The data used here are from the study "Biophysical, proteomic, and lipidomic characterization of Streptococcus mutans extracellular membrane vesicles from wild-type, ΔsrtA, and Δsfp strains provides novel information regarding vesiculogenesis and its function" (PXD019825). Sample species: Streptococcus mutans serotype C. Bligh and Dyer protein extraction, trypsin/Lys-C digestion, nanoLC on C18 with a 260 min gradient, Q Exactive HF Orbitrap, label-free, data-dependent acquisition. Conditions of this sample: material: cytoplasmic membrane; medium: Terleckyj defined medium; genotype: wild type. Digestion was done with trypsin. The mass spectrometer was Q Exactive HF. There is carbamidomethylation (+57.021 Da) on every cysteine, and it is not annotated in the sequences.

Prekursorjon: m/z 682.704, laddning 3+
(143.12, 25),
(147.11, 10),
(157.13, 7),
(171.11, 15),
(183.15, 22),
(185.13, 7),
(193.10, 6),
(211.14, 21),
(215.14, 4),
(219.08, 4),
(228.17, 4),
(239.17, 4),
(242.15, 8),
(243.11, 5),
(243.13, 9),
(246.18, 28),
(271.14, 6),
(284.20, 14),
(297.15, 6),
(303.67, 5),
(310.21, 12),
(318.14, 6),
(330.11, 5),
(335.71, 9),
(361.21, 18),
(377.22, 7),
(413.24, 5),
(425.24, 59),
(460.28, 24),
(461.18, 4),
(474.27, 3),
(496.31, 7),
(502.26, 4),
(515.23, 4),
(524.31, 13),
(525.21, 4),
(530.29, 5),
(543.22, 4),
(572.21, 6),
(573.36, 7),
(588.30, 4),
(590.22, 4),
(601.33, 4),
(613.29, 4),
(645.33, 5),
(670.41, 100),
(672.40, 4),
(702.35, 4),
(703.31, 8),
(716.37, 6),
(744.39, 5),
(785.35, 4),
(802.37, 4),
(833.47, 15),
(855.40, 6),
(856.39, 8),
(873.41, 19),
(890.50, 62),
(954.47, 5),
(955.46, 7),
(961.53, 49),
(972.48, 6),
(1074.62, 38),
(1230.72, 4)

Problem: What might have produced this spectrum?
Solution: GLIESMANGVLAGYPIVDVK, probability 99%

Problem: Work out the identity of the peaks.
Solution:
143.12	a(2)+
147.11	y(1)+
157.13	int. LA-CO
171.11	b(2)+
183.15	int. PI-CO
185.13	int. LA
211.14	int. PI
215.14	int. IE-CO
219.08	int. SM
228.17	y(2)-H2O+
242.15	int. LAG
243.11	int. ANG
243.13	int. IE
246.18	y(2)+
271.14	int. NGV
284.20	b(3)+
310.21	int. PIV
318.14	int. GYP
335.71	y(6)++
361.21	y(3)+
413.24	b(4)+
425.24	int. PIVD
460.28	y(4)+
524.31	int. PIVDV
573.36	y(5)+
670.41	y(6)+
702.35	b(7)+
833.47	y(7)+
855.40	b(9)-H2O+
856.39	b(9)-NH3+
873.41	b(9)+
890.50	y(8)+
954.47	b(10)-H2O+
961.53	y(9)+
972.48	b(10)+
1074.62	y(10)+
1230.72	y(12)+